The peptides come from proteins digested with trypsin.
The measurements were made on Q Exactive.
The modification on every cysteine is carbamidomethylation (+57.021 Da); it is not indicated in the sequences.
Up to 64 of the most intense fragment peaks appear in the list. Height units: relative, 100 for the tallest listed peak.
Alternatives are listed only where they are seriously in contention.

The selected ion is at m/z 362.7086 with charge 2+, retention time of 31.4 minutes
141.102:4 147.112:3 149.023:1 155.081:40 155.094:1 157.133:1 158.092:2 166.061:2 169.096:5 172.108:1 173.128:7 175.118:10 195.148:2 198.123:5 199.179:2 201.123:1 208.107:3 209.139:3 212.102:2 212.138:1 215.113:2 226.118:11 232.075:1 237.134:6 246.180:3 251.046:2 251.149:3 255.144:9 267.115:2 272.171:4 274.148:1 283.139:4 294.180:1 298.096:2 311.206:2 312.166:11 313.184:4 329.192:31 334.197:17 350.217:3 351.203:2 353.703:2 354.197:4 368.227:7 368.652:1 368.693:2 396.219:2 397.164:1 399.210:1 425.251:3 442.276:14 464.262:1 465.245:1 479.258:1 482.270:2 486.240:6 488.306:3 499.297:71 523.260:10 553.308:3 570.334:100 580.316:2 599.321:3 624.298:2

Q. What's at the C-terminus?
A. Arginine (R)

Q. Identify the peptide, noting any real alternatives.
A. GPAGLGPR
Chance of being right: 99%

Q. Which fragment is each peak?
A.
| m/z | ion |
|---|---|
| 175.118 | y1 +R |
| 272.171 | y2 +P |
| 329.192 | y3 +G |
| 442.276 | y4 +L |
| 499.297 | y5 +G |
| 570.334 | y6 +A |
| 334.197 | y7^2 +P |
| 155.081 | b2 +GP |
| 226.118 | b3 +A |
| 283.139 | b4 +G |
| 396.219 | b5 +L |
| 158.092 | y1-17 |
| 255.144 | y2-17 |
| 312.166 | y3-17 |
| 425.251 | y4-17 |
| 482.270 | y5-17 |
| 553.308 | y6-17 |
| 208.107 | b3-18 |
| 198.123 | a3 |
| 368.227 | a5 |
| 353.703 | precursor-18^2 |
| 354.197 | precursor-17^2 |
| 141.102 | int(PA-28) |
| 169.096 | int(PA) |

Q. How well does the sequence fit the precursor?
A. A theoretical m/z of 362.7087 puts the error at -0.2 ppm.

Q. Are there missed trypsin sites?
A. None present.

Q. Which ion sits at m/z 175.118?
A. The identity of the m/z 175.118 peak is y1: the last residue (R), charge 1+.

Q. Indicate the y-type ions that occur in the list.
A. y1, y2, y3, y4, y5, y6 and y7.